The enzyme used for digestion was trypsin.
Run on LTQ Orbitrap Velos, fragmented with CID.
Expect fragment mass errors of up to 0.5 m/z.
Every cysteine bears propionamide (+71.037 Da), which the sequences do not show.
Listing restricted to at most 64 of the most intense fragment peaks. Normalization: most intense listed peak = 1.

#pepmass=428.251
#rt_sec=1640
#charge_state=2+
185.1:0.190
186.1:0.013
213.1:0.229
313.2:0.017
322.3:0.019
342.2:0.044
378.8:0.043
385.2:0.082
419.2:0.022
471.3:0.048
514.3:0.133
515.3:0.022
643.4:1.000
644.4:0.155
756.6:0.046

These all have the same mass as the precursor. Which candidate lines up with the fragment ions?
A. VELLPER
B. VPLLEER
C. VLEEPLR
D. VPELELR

Option C.

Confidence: almost certain, 99%
Assignments: a2 185.1 | b2 213.1 | b3 342.2 | y6++ 378.8 | y3 385.2 | p-H2O++ 419.2 | b4 471.3 | y4 514.3 | y4 isotope 515.3 | y5 643.4 | y5 isotope 644.4 | y6 756.6